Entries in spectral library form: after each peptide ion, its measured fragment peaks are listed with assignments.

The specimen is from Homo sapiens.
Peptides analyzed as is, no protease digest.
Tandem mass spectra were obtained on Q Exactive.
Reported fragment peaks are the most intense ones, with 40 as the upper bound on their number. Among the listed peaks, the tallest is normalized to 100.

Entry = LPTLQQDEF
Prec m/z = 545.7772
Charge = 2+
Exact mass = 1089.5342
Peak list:
925.468 (29) b8
908.439 (8) b8-NH3
897.472 (14) a8
880.444 (7)
847.464 (8)
796.419 (95) b7
779.394 (17) b7-NH3
743.299 (9)
683.340 (16) PTLQQD internal
681.395 (31) b6
676.291 (11)
664.373 (8) b6-NH3
570.362 (11)
568.310 (12) PTLQQ internal
553.335 (50) b5
442.303 (12)
440.251 (30) PTLQ internal
425.276 (24) b4
397.281 (14) a4
355.125 (13)
339.203 (8)
312.192 (31) b3
294.181 (18) b3-H2O
283.129 (27)
277.118 (30) y2-H2O
245.076 (20) DE internal
244.093 (9) QD internal
242.151 (9) LQ internal
231.114 (11)
227.066 (9) DE-H2O internal
217.082 (8) DE-CO internal
215.139 (9) TL internal
211.144 (11) b2
182.081 (52)
173.092 (8)
166.086 (100) y1
165.055 (24)
145.097 (12)
136.076 (31)
120.075 (88)
$$$$
Assignment confidence: 95%

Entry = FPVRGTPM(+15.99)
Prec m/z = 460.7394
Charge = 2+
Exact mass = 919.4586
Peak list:
773.398 (81) y7
755.382 (41) y7-H2O
719.409 (15)
709.401 (70) y7-CH4SO
676.347 (36) y6
658.365 (42) b6
648.372 (22)
640.353 (8) b6-H2O
630.370 (24) a6
614.344 (9)
612.347 (20) y6-CH4SO
590.341 (10)
549.306 (100)
511.298 (21) PVRGT internal
478.269 (36)
428.739 (7) precursor-CH4SO^2+
424.325 (45)
423.322 (25)
384.261 (12)
365.185 (39)
353.181 (7)
325.187 (14)
272.124 (13)
263.106 (32) y2
254.114 (8)
242.150 (5)
237.091 (7)
226.119 (8)
217.134 (9) a2
201.087 (17)
199.107 (9) y2-CH4SO
183.077 (8)
173.092 (17)
166.053 (12) y1
155.081 (9)
143.118 (13)
129.102 (27)
122.055 (9)
120.081 (35) Imm-F
120.055 (9)
$$$$
Assignment confidence: 99%

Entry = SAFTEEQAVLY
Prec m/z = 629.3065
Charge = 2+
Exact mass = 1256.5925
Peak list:
1023.500 (22)
963.425 (9)
910.431 (18)
864.372 (71) b8
846.352 (44) b8-H2O
793.338 (20) b7
781.378 (17)
775.328 (11) b7-H2O
706.302 (11)
665.289 (10)
652.341 (11)
613.306 (9)
611.281 (17)
594.261 (9)
494.108 (11)
428.221 (14)
326.171 (17)
314.170 (10)
299.144 (9)
298.214 (10)
295.165 (60) y2
293.114 (10)
243.134 (11)
235.108 (10)
233.165 (11)
207.114 (9)
199.108 (10)
198.077 (9)
185.129 (12)
183.149 (10)
182.081 (100) y1
171.113 (10) AV internal
166.087 (15)
165.055 (45)
152.057 (12)
136.076 (99) Imm-Y
132.102 (9)
131.071 (11)
129.102 (11)
120.079 (54) Imm-F
$$$$
Assignment confidence: 99%